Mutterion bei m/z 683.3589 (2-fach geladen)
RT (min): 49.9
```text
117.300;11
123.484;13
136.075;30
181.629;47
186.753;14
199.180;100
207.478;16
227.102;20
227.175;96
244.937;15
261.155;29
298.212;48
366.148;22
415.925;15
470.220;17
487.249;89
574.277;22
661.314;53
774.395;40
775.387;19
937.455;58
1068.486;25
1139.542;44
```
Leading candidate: LLAMYLSSPENK
Probability correct: 99%
Monoisotopic mass: 1364.7010 Da
Matched intensity: 79%
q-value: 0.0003
Protein: Coatomer subunit epsilon-1 (At1g30630, Q9SA78)
Taxon: Arabidopsis thaliana
Order not fixed by the main ion series: P9-E10, N11-K12
Peak labels: imm Y (136.075); a2 (199.180); internal PE (227.102); b2 (227.175); y2 (261.155); b3 (298.212); internal AMY (366.148); y4-NH3 (470.220); y4 (487.249); y5 (574.277); y6 (661.314); y7 (774.395); y8 (937.455); y10 (1139.542)

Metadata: The material is from Arabidopsis thaliana. GFP-Trap immunoprecipitation followed by mass spectrometry was used to identify proteins interacting with the GYF1 protein, which regulates FLC mRNA decay and translation and thereby flowering time in Arabidopsis. One-week-old gyf-1 seedlings complemented with pGYF1-GYF1-GFP were compared with wild-type seedlings lacking the GFP fusion, which served as a background control. Experimental condition: material: seedlings; time: 1 week old; genotype: gyf-1 complemented with pGYF1-GYF1-GFP; treatment: GFP-Trap pull-down; extract: GFP-Trap immunoprecipitate, on-bead digest. Digestion of the proteins employed trypsin. Fragmentation was carried out by HCD, with Orbitrap Eclipse as the instrument.